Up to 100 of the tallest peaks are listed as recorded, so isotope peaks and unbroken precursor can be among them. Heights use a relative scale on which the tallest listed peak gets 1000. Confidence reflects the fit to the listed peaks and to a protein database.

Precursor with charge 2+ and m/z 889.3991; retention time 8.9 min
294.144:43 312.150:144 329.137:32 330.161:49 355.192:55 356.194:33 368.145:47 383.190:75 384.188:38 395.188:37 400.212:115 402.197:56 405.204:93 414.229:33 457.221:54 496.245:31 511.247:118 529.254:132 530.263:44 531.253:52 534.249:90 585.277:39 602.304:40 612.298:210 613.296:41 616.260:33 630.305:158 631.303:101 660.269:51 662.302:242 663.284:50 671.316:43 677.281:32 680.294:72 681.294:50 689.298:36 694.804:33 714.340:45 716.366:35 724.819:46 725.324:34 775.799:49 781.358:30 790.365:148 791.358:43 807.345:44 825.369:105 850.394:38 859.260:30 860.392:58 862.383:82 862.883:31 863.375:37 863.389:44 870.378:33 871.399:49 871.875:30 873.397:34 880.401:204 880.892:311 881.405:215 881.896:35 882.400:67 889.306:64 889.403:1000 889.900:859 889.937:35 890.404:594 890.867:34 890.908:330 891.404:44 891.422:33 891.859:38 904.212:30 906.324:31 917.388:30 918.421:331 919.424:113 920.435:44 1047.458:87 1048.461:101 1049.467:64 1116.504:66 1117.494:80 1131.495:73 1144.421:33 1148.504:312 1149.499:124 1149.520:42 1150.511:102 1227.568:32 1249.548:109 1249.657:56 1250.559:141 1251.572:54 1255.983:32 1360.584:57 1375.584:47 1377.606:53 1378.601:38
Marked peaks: 405.204: y3+ +TER, 534.249: y4+ +E, 662.302: y5+ +Q, 790.365: y6+ +Q, 918.421: y7+ +Q, 1047.458: y8+ +E, 1148.504: y9+ +T, 1249.548: y10+ +T, 1377.606: y11+ +Q, 689.298: y11++, 724.819: y12++ +A, 781.358: y13++ +L, 330.161: b3+ +ESL, 529.254: b5+ +AQ, 630.305: b6+ +T, 860.392: b8+ +TE, 1116.504: b10+ +QQ, 1131.495: y9-NH3+, 1360.584: y11-NH3+, 680.294: y11-H2O++, 312.150: b3-H2O+, 383.190: b4-H2O+, 511.247: b5-H2O+, 612.298: b6-H2O+, 602.304: a6+, 880.401: p-H2O++, 880.892: p-NH3++, 889.403: p++, 400.212: int(SLAQ), 414.229: int(LAQT), 530.263: b5+ M+1, 613.296: b6-H2O+ M+1, 631.303: b6+ M+1, 725.324: y12++ M+1, 889.900: p++ M+1, 890.404: p++ M+2, 890.908: p++ M+3, 919.424: y7+ M+1, 920.435: y7+ M+2, 1048.461: y8+ M+1, 1049.467: y8+ M+2, 1149.499: y9+ M+1, 1150.511: y9+ M+2, 1250.559: y10+ M+1, 1251.572: y10+ M+2, 1378.601: y11+ M+1
Putative peptide: ESLAQTTEQQQETER
Estimated probability: 99%
Mass error: -16.3 ppm
Share of listed intensity explained: 74%
Cleavages seen: 11 of 14
Precursor neutral mass: 1776.784 Da
Order not fixed by the main ion series: E1-S2, T13-R15

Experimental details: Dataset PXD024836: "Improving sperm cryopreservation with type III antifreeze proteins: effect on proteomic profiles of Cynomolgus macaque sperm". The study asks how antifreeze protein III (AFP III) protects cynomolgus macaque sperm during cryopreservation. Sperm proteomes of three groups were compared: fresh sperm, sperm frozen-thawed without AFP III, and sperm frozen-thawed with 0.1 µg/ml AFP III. Conditions of this sample: organism: Macaca fascicularis; material: sperm. Proteins were subjected to digestion with trypsin. The spectra were recorded on timsTOF Pro.